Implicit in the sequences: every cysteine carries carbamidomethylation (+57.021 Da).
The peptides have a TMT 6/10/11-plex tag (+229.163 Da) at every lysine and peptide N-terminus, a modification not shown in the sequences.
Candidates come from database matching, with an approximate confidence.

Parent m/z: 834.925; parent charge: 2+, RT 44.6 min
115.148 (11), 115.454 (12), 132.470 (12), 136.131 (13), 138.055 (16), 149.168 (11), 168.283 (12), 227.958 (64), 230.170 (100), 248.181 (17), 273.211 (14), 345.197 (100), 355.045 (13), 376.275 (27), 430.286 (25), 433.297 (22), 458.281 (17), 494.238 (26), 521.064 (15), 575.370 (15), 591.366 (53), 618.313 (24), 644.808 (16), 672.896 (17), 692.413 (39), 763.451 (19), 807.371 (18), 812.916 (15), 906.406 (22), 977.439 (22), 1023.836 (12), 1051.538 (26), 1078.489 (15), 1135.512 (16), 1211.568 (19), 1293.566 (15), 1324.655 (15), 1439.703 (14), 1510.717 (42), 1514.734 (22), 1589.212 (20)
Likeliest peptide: DICGCAATGTGK, 0.99
Modified residues: only the fixed ones
Elemental formula: C62[13C]8H119N17[15N]2O23S2
Intensity explained: 57%
Backbone bonds with an ion: 9 of 11
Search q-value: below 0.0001
Species: Drosophila melanogaster
Residues the ladder does not order: G4-A6
Fragment matches:
115.148 11 unassigned
115.454 12 unassigned
132.470 12 unassigned
136.131 13 unassigned
138.055 16 unassigned
149.168 11 unassigned
168.283 12 unassigned
227.958 64 unassigned
230.170 100 tag ion
248.181 17 unassigned
273.211 14 unassigned
345.197 100 b1
355.045 13 unassigned
376.275 27 y1
430.286 25 a2
433.297 22 y2
458.281 17 b2
494.238 26 unassigned
521.064 15 unassigned
575.370 15 unassigned
591.366 53 y4
618.313 24 b3
644.808 16 unassigned
672.896 17 unassigned
692.413 39 y5
763.451 19 y6
807.371 18 unassigned
812.916 15 unassigned
906.406 22 b6
977.439 22 b7
1023.836 12 unassigned
1051.538 26 y9
1078.489 15 b8
1135.512 16 b9
1211.568 19 y10
1293.566 15 b11
1324.655 15 y11
1439.703 14 unassigned
1510.717 42 unassigned
1514.734 22 unassigned
1589.212 20 unassigned

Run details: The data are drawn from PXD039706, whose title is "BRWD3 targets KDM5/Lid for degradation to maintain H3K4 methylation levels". Derived from Drosophila melanogaster. Sample details: material: embryos; time: 18-24 h after egg laying; extract: anti-HA immunoprecipitation; mixed conditions: BRWD3-HA IP and Oregon-R control IP, 3 replicates each. Cleaved with trypsin. The mass spectrometer used was Orbitrap Fusion, with HCD as the fragmentation method.